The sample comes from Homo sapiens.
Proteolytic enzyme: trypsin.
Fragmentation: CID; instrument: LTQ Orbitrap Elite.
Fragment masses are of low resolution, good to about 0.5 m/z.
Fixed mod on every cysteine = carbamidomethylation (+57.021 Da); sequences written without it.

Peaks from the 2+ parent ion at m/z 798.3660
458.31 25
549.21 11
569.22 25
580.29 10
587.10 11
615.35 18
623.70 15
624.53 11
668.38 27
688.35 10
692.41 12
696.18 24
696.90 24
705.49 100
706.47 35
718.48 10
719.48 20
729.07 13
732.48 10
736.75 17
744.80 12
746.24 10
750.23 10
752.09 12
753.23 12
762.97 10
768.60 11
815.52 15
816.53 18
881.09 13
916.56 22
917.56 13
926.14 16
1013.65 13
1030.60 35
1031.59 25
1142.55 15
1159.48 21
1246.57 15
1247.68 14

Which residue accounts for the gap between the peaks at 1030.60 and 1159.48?
The separation is 128.88, consistent with glutamate (E) at residue mass 129.04.

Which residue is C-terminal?
The residue is lysine (K).

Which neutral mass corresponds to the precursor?
1594.717 Da [(m/z − 1.00728) × 2].

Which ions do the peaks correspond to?
  580.29 y(9)++
  668.38 y(5)
  705.49 y(11)++
  762.97 y(12)++
  815.52 y(6)
  916.56 y(7)
  917.56 y(7) M+1
  1030.60 y(8)
  1031.59 y(8) M+1
  1142.55 y(9)-NH3
  1159.48 y(9)
  1246.57 y(10)
  1247.68 y(10) M+1

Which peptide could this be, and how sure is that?
* ADYSENTFTEYKK, probability 99%

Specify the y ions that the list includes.
y5, y6, y7, y8, y9, y10, y11 and y12.